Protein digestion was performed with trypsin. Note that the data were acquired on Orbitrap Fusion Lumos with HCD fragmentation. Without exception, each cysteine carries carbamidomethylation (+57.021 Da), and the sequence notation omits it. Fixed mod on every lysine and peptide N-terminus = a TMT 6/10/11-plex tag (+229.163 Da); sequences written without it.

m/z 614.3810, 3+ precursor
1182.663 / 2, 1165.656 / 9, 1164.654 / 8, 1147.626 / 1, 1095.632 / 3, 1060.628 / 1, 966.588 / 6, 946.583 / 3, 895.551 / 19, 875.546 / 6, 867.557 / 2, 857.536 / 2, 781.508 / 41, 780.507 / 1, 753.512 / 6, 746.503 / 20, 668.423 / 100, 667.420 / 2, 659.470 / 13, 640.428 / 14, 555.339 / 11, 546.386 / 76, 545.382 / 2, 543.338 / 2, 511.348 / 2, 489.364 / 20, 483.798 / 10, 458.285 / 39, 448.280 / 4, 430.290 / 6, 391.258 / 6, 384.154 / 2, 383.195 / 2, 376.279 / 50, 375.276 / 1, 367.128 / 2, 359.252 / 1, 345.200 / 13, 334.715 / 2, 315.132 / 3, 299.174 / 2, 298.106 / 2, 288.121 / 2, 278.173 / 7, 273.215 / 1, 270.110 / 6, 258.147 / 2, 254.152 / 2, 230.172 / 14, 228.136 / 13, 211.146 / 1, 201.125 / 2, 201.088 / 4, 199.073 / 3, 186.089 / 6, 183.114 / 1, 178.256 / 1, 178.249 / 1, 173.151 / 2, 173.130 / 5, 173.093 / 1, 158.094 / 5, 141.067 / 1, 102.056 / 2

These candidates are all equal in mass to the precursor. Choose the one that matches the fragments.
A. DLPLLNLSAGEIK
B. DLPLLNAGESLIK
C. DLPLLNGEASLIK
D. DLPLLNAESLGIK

D
Ion types: b and y; matched: 10 for A, 12 for B, 10 for C and 17 for D.

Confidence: high
Ions assigned: 102.056 [E immonium], 158.094 [internal NA-CO], 173.093 [internal AE-CO], 173.130 [internal SL-CO], 183.114 [internal SL-H2O], 186.089 [internal NA], 201.088 [internal AE], 201.125 [internal SL], 211.146 [internal LP], 228.136 [internal LN], 230.172 [intact tag], 258.147 [internal SLG], 270.110 [internal AES-H2O], 288.121 [internal AES], 299.174 [internal LNA], 315.132 [internal NAE], 345.200 [b1], 359.252 [y1-NH3], 376.279 [y1], 430.290 [a2], 458.285 [b2], 489.364 [y2], 546.386 [y3], 555.339 [b3], 640.428 [a4], 659.470 [y4], 668.423 [b4], 746.503 [y5], 753.512 [a5], 781.508 [b5], 857.536 [y6-H2O], 867.557 [a6], 875.546 [y6], 895.551 [b6], 946.583 [y7], 966.588 [b7], 1060.628 [y8], 1095.632 [b8], 1164.654 [b9-H2O], 1165.656 [b9-H2O M+1], 1182.663 [b9]